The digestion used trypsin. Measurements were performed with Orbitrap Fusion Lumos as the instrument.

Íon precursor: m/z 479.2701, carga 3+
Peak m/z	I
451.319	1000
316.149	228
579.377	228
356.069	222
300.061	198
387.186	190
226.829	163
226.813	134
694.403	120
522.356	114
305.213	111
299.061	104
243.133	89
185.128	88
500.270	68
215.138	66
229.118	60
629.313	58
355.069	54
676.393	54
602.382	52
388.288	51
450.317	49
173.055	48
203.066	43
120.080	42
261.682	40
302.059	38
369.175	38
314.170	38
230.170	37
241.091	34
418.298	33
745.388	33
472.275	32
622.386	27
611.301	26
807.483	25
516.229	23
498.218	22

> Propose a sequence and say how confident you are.
SDLALELDGAK(+304.21), 99%

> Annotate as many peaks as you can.
451.319 [y1], 522.356 [y2], 261.682 [y2++], 579.377 [y3], 694.403 [y4], 807.483 [y5], 203.066 [b2], 316.149 [b3], 387.186 [b4], 500.270 [b5], 629.313 [b6], 676.393 [y4-H2O], 369.175 [b4-H2O], 611.301 [b6-H2O], 472.275 [a5], 173.055 [DG internal], 185.128 [LA internal], 215.138 [LE-CO internal], 229.118 [DL internal], 243.133 [LE internal], 314.170 [ALE internal], 305.213 [whole tag]

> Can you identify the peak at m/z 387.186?
The ion observed at m/z 387.186 is b4. It represents the first 4 residues (SDLA), charge 1+.

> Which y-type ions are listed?
y1, y2, y3, y4 and y5.